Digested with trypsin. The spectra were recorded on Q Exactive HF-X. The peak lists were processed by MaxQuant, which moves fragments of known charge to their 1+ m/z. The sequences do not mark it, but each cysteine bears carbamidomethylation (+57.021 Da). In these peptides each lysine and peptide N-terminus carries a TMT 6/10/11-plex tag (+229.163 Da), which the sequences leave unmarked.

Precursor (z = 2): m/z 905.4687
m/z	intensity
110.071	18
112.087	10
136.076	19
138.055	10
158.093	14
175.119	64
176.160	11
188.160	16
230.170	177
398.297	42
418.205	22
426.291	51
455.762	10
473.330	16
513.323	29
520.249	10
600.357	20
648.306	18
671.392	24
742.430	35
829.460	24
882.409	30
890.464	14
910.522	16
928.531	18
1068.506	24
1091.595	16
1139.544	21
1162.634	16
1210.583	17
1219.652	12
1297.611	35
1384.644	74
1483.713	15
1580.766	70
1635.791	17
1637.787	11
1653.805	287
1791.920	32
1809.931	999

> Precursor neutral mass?
The calculation (m/z − 1.00728) × 2 returns 1808.923 Da.

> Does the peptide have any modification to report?
No, none to report.

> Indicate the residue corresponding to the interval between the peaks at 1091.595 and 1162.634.
Measured gap 71.039 versus residue mass 71.037: a match to alanine (A).

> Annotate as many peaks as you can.
| m/z | ion |
|---|---|
| 1809.93 | precursor |
| 230.17 | tag ion |
| 1384.64 | y16 |
| 175.12 | y1 |
| 426.29 | b2 |
| 398.30 | a2 |
| 1297.61 | y15 |
| 742.43 | b6 |
| 882.41 | y10 |
| 513.32 | b3 |
| 829.46 | b7 |
| 1068.51 | y12 |
| 671.39 | b5 |
| 1139.54 | y13 |
| 600.36 | b4 |
| 136.08 | Imm-Y |
| 928.53 | b8 |
| 648.31 | y8 |
| 1210.58 | y14 |
| 910.52 | b8-H2O |
| 1091.60 | b9 |
| 1162.63 | b10 |
| 1483.71 | y17 |
| 158.09 | y1-NH3 |
| 1219.65 | b11 |
| 112.09 | Imm-R-NH3 |
| 520.25 | y6 |

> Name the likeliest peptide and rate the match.
PVSSAASVYAGAGGSGSR (confidence 0.99)

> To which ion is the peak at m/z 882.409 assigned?
The ion y10 gives the peak at m/z 882.409; it corresponds to the last 10 residues (YAGAGGSGSR), charge 1+.

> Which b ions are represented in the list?
b2, b3, b4, b5, b6, b7, b8, b9, b10 and b11.

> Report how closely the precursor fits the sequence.
The calculated m/z comes out at 905.4683, for an error of +0.5 ppm.